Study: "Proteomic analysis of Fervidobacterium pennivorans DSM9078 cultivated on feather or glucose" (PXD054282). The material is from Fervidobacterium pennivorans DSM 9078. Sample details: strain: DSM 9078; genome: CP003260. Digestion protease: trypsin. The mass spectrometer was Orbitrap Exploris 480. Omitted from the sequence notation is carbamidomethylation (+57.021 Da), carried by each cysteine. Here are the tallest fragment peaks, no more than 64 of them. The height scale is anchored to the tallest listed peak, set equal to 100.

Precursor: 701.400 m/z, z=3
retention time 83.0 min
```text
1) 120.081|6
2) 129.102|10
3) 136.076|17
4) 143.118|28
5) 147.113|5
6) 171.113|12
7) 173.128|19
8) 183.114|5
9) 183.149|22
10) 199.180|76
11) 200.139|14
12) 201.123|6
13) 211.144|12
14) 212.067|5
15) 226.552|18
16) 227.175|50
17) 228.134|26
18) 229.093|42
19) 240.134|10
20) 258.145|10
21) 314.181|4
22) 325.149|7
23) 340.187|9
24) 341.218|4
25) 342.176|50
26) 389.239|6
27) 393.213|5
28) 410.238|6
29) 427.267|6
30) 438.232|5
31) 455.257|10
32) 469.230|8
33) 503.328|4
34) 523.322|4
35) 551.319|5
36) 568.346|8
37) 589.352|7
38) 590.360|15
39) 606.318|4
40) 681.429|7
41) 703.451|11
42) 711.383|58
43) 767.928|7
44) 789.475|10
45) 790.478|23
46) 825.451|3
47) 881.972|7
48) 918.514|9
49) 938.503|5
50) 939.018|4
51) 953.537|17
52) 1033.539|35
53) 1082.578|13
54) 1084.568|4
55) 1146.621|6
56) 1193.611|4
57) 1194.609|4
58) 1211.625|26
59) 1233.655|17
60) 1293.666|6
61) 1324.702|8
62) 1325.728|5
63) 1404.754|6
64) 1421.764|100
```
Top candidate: ILINNIPIEEYSLSSLRK
Reliability: 0.99
Formula: C95H160N24O29
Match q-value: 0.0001
Neutral mass: 2101.178 Da
Fragment assignments: y1-H2O (129.102), imm. Y (136.076), y1 (147.113), int SL-CO (173.128), int SL-H2O (183.114), int IP-CO (183.149), a2 (199.180), y3-NH3++ (200.139), int SL (201.123), int IP (211.144), b2 (227.175), int IN (228.134), int NN (229.093), int PIE (340.187), int LIN (341.218), int INN (342.176), int LINN (455.257), int PIEE (469.230), y4 (503.328), b5-NH3 (551.319), b5 (568.346), y5 (590.360), y10++ (606.318), b6 (681.429), y6 (703.451), y12++ (711.383), y13++ (767.928), y7 (790.478), y15++ (881.972), y16++ (938.503), y8 (953.537), y9 (1082.578), y10-H2O (1193.611), y10-NH3 (1194.609), y10 (1211.625), y11 (1324.702), y12-NH3 (1404.754), y12 (1421.764)
Likely interfering peptide: GISIDESISILEK (2+), giving b2 (171.113), b3 (258.145), y3 (389.239), y5 (589.352), y7 (789.475), y8 (918.514), y9 (1033.539), y10 (1146.621), y11 (1233.655)